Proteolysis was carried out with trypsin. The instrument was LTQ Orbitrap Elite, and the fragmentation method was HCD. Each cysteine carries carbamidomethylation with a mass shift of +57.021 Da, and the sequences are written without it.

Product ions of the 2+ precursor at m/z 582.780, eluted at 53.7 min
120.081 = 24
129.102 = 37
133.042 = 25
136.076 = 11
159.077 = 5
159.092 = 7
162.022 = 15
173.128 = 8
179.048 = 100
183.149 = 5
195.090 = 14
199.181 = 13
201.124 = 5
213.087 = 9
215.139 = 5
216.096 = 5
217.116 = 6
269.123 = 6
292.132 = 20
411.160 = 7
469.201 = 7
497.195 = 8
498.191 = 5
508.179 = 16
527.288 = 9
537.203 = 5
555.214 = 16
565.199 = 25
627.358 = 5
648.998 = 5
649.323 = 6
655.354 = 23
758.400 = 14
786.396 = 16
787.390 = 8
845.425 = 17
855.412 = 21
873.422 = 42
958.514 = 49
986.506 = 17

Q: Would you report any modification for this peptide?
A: No modifications to list.

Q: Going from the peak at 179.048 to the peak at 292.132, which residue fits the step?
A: It works out to 113.084, which fits leucine or isoleucine (L/I) (residue mass 113.084).

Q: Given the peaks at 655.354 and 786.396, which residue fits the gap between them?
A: Gap of 131.042 observed, consistent with residue mass 131.040 for methionine (M).

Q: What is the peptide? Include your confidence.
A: ADRLAQMSIC (very high)

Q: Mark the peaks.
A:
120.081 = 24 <?>
129.102 = 37 <?>
133.042 = 25 <imm C(cam)>
136.076 = 11 <?>
159.077 = 5 <a2>
159.092 = 7 <?>
162.022 = 15 <?>
173.128 = 8 <?>
179.048 = 100 <y1>
183.149 = 5 <?>
195.090 = 14 <?>
199.181 = 13 <?>
201.124 = 5 <?>
213.087 = 9 <?>
215.139 = 5 <?>
216.096 = 5 <?>
217.116 = 6 <?>
269.123 = 6 <?>
292.132 = 20 <y2>
411.160 = 7 <?>
469.201 = 7 <?>
497.195 = 8 <?>
498.191 = 5 <?>
508.179 = 16 <?>
527.288 = 9 <b5>
537.203 = 5 <?>
555.214 = 16 <?>
565.199 = 25 <?>
627.358 = 5 <a6>
648.998 = 5 <?>
649.323 = 6 <?>
655.354 = 23 <b6>
758.400 = 14 <a7>
786.396 = 16 <b7>
787.390 = 8 <?>
845.425 = 17 <a8>
855.412 = 21 <b8-H2O>
873.422 = 42 <b8>
958.514 = 49 <a9>
986.506 = 17 <b9>

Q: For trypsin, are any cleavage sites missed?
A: Cleavage did not occur after R3; the total is 1.

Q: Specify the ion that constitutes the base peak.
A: m/z 179.048 is due to y1, that is, the last residue (C), charge 1+.